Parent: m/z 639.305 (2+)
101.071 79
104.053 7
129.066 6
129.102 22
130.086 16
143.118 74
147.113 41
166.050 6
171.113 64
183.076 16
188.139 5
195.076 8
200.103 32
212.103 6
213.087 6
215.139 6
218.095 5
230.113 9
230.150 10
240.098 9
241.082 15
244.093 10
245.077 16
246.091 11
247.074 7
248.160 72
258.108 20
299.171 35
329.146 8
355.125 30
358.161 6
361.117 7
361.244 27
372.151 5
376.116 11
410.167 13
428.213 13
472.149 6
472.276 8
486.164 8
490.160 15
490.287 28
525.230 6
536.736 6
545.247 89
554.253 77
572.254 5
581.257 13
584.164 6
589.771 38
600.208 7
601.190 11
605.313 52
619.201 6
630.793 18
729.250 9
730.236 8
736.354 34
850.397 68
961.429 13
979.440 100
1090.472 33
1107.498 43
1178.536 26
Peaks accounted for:
m/z 147.113: y1+
m/z 248.160: y2+
m/z 361.244: y3+
m/z 490.287: y4+
m/z 605.313: y5+
m/z 736.354: y6+
m/z 850.397: y7+
m/z 979.440: y8+
m/z 1107.498: y9+
m/z 554.253: y9++
m/z 1178.536: y10+
m/z 589.771: y10++
m/z 171.113: b2+
m/z 299.171: b3+
m/z 428.213: b4+
m/z 129.102: y1-H2O+
m/z 130.086: y1-NH3+
m/z 230.150: y2-H2O+
m/z 472.276: y4-H2O+
m/z 961.429: y8-H2O+
m/z 1090.472: y9-NH3+
m/z 545.247: y9-H2O++
m/z 581.257: y10-NH3++
m/z 525.230: b5-NH3+
m/z 143.118: a2+
m/z 630.793: parent-NH3++
m/z 200.103: int(AQ)
m/z 215.139: int(IT)
m/z 218.095: int(NM-CO)
m/z 230.113: int(QE-CO)
m/z 240.098: int(QE-H2O)
m/z 244.093: int(EN)
m/z 245.077: int(DE)
m/z 246.091: int(NM)
m/z 247.074: int(MD)
m/z 258.108: int(QE)
m/z 329.146: int(AQE)
m/z 358.161: int(DEI)
m/z 361.117: int(NMD)
m/z 372.151: int(QEN)
m/z 376.116: int(MDE)
m/z 490.160: int(ENMD)
m/z 101.071: imm. Q
m/z 104.053: imm. M
Rank 1: VAQENMDEITK
Estimated probability: 0.99
Also possible: none found
Mods: none
Formula: C52H88N14O21S
Share of listed intensity explained: 88%
Cleavages seen: 10 of 10
From protein: BMA-MYO-3 (Bma-myo-3, A0A1P6BIP7)
Residues: 1075-1085
Taxon: Brugia malayi

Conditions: The sample is from Brugia malayi. Sample details: material: whole worms; time: adult male; treatment: PNGase F deglycosylation in 18O water; extract: total tryptic peptides (no enrichment). The protease here was trypsin. Recorded on Q Exactive.